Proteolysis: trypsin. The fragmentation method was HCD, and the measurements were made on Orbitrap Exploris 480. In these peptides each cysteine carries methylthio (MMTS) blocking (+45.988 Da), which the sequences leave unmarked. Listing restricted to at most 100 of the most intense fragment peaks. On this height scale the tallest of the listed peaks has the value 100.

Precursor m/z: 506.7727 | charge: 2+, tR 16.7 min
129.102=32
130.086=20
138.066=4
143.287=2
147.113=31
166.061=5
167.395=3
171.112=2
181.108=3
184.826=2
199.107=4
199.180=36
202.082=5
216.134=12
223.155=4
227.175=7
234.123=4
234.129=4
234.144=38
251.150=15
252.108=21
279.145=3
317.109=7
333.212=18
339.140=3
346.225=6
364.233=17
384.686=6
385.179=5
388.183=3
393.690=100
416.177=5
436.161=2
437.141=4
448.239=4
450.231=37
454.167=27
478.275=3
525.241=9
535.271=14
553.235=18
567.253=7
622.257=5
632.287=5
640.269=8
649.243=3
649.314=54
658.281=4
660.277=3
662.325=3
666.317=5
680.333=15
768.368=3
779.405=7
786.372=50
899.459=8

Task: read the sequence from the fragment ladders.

The precursor ion (m/z 506.7727, charge 2+) has a neutral mass of 1011.531 Da.

y series read C-terminus first; origin at water plus a proton (19.018):
y1 147.113: +128.095 = K
y2 234.144: +87.031 = S
y3 333.212: +99.068 = V
y4 448.239: +115.027 = D
y5 535.271: +87.032 = S
y6 649.314: +114.043 = N
y7 786.372: +137.058 = H
y8 899.459: +113.087 = L/I
Gap between the last y ion and the whole peptide (MH+): 113.08 = L/I

The b ladder begins at 1.007 (a proton) and is read from the N-terminus:
b2 227.175: +226.168 = perhaps L/I + L/I
b3 364.233: +137.058 = H
b4 478.275: +114.042 = N
b6 680.333: +202.058 = a gap consistent with A + M, or D + S
b7 779.405: +99.072 = V
Going from the last b ion to the whole peptide (MH+ minus water): 215.12 = a gap consistent with K + S

It matches ILHNSDVSK, which is 1011.535 Da by calculation. Caveat: nothing in these steps tells L from I.

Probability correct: 99%
Ion assignments: 393.690 [y_7(2+)] | 649.314 [y_6] | 786.372 [y_7] | 234.144 [y_2] | 450.231 [y_8(2+)] | 199.180 [a_2] | 129.102 [y_1-H2O] | 147.113 [y_1] | 454.167 [int HNSD] | 252.108 [int HN] | 130.086 [y_1-NH3] | 333.212 [y_3] | 364.233 [b_3] | 251.150 [int LH] | 680.333 [b_6] | 535.271 [y_5] | 216.134 [y_2-H2O] | 899.459 [y_8] | 227.175 [b_2] | 779.405 [b_7] | 317.109 [int NSD] | 346.225 [b_3-H2O] | 384.686 [y_7-H2O(2+)] | 416.177 [int NSDV] | 202.082 [int NS] | 632.287 [y_6-NH3] | 385.179 [y_7-NH3(2+)] | 223.155 [int LH-CO] | 448.239 [y_4] | 768.368 [y_7-H2O] | 339.140 [int HNS] | 478.275 [b_4] | 662.325 [b_6-H2O]